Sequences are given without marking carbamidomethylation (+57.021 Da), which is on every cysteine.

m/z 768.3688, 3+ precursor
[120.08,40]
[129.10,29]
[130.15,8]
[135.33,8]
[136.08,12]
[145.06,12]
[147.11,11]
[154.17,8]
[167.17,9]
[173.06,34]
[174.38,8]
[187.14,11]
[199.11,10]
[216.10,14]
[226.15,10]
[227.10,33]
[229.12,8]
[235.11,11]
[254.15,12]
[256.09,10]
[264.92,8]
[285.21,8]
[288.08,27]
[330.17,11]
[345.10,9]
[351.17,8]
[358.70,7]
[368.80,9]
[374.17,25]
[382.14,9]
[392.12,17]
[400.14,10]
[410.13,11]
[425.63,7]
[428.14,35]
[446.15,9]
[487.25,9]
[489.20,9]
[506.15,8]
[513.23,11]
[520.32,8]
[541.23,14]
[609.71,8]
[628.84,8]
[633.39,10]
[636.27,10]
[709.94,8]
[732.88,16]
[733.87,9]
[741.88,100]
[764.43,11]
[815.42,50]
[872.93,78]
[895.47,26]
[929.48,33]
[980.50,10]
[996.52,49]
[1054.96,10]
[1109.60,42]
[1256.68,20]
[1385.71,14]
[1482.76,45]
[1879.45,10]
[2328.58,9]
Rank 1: DGN(deam)GTIDFPEFLTMMARKMK
Est. probability: 0.99
Next best: none in contention
Formula: C100H159N25O31S3 | Calculated monoisotopic mass: 2302.0796 Da | Matched intensity: 72% | Bonds covered: 15 of 19 | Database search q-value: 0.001 | Organism: Trichoplusia ni | Residues whose order the peaks leave open: D1-G2, A16-M19
Fragment annotation:
y12 2+	741.88
y14 2+	872.93
y13 2+	815.42
y8	996.52
y12	1482.76
y9	1109.60
F immonium	120.08
b5-H2O	428.14
b2	173.06
y15 2+	929.48
PE internal	227.10
y1-H2O	129.10
b3	288.08
y7	895.47
FPE internal	374.17
y10	1256.68
y12-H2O 2+	732.88
b6-H2O	541.23
y11	1385.71
a2	145.06
TID internal	330.17
y6	764.43
y1	147.11
PE-CO internal	199.11
y5	633.39
DFPE internal	489.20
b5	446.15
b4	345.10
PEFL internal	487.25
y10 2+	628.84
ID internal	229.12

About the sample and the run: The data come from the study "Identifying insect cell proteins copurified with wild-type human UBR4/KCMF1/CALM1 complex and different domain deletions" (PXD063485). The sample was sourced from Trichoplusia ni. Experimental condition: strain: High Five cells; material: purified recombinant human UBR4/KCMF1/CALM1 complex with copurified insect proteins; extract: HisTrap affinity and size-exclusion purification. The digesting enzyme was Asp-N. Fragmentation: HCD; instrument: Orbitrap Exploris 480.